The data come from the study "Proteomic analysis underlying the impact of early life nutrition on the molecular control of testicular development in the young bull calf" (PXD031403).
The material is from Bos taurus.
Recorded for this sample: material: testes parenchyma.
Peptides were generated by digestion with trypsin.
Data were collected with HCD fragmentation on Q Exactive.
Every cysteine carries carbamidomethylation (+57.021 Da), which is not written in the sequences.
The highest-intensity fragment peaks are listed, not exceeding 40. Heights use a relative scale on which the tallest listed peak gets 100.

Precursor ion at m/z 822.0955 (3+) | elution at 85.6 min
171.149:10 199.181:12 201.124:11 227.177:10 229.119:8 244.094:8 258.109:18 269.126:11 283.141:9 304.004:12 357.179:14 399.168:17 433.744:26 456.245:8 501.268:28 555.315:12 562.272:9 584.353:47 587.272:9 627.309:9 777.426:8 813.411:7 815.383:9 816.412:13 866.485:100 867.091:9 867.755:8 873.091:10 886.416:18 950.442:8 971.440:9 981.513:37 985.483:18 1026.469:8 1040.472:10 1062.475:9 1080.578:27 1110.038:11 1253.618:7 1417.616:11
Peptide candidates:
* VTEQEVEAVGQTLVDPGQPLQAR 0.90
PTMs: none
Molecular formula: C105H174N30O38
Theoretical neutral mass: 2463.2605 Da
Precursor mass error: +1.7 ppm
Share of listed intensity explained: 58%
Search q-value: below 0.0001
Protein: Deoxyhypusine hydroxylase (DOHH, Q0VC53)
Residues: 2-24
Protein's organism: Bos taurus
Residues whose order the peaks leave open: V1-T2, E3-E5, V6-E7, G10-L13, P16-Q18, P19-R23
Fragment annotation: 584.353 -> y(5); 866.485 -> y(8); 433.744 -> y(8)++; 981.513 -> y(9); 1080.578 -> y(10); 201.124 -> b(2); 587.272 -> b(5); 815.383 -> b(7); 886.416 -> b(8); 985.483 -> b(9); 816.412 -> prec-NH3+++; 229.119 -> internal-EV; 258.109 -> internal-EQ; 283.141 -> internal-PGQ; 357.179 -> internal-QEV